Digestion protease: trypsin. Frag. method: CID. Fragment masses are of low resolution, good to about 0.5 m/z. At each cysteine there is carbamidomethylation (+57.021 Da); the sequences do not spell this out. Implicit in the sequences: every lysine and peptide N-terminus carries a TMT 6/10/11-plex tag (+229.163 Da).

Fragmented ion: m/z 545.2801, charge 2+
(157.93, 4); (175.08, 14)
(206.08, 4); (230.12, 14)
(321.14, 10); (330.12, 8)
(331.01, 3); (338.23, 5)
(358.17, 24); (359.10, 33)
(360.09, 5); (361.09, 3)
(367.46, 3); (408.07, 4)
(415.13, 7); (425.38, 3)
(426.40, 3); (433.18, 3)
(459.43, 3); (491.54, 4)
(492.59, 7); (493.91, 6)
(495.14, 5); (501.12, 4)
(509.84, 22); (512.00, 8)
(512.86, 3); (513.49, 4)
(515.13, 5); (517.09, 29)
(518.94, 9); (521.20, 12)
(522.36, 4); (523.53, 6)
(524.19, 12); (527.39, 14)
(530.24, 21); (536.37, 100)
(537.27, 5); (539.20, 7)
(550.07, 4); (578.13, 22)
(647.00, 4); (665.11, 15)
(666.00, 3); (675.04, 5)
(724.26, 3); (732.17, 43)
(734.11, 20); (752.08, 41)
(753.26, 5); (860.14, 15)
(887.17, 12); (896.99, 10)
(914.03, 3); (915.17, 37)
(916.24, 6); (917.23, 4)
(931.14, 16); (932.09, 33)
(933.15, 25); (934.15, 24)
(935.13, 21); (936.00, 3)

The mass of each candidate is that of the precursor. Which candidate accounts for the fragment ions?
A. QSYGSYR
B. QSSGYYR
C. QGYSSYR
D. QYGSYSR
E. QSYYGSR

Answer C: QGYSSYR. Totals of matched b and y ions: 8 for A, 7 for B, 12 for C, 9 for D and 4 for E.

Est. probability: 99%
Peaks accounted for: {"y1-NH3": 157.93, "y1": 175.08, "y2-NH3": 321.14, "a1": 330.12, "b1": 358.17, "y3-NH3": 408.07, "b2": 415.13, "y4": 512.00, "y4 isotope": 512.86, "precursor-H2O²⁺": 536.37, "a3": 550.07, "b3": 578.13, "b4": 665.11, "b4 isotope": 666.00, "y5": 675.04, "a5": 724.26, "y6": 732.17, "b5-H2O": 734.11, "b5": 752.08, "b5 isotope": 753.26, "b6": 915.17, "b6 isotope": 916.24}